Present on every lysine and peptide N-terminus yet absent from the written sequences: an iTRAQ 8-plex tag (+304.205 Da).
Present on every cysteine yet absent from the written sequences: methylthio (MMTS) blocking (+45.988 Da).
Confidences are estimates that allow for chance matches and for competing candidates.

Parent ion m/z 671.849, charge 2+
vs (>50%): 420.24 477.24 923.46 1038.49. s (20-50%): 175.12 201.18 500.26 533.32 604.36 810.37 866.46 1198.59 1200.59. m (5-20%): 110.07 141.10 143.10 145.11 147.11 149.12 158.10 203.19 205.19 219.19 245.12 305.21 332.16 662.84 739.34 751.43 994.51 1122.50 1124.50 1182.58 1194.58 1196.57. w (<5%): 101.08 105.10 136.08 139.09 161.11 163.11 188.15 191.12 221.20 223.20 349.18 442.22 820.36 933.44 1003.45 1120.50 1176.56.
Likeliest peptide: DIAFDQSSR
P(correct): 0.99
Chemical formula: C50[13C]7H91N16[15N]O20; Calculated mass: 1341.6831 Da; Matched intensity: 52%; Bond coverage: 7 of 8; Protein: Putative chaperonin Cpn60/TCP-1 family, groEL-like apical domain, groEL-like equatorial (Lalb_Chr01g0004471, A0A6A5PU04); Position in protein: 51-59; Observed mass: 1341.683 Da; Residues whose order the peaks leave open: none
Fragment assignments: 158.10 y1-NH3; 175.12 y1; 245.12 y2-NH3; 305.21 intact tag; 332.16 y3-NH3; 349.18 y3; 420.24 b1; 477.24 y4; 533.32 b2; 604.36 b3; 662.84 p-H2O++; 739.34 y6; 751.43 b4; 810.37 y7; 866.46 b5; 923.46 y8; 994.51 b6

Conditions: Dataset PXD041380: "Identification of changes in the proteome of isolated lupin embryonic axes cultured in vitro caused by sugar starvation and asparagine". Organisms in this study: Lupinus albus and Lupinus mutabilis. Experimental condition: material: embryonic axes; time: 96 h in vitro culture; medium: Heller medium. The peptides come from proteins digested with trypsin. The mass spectrometer used for acquisition was Q Exactive.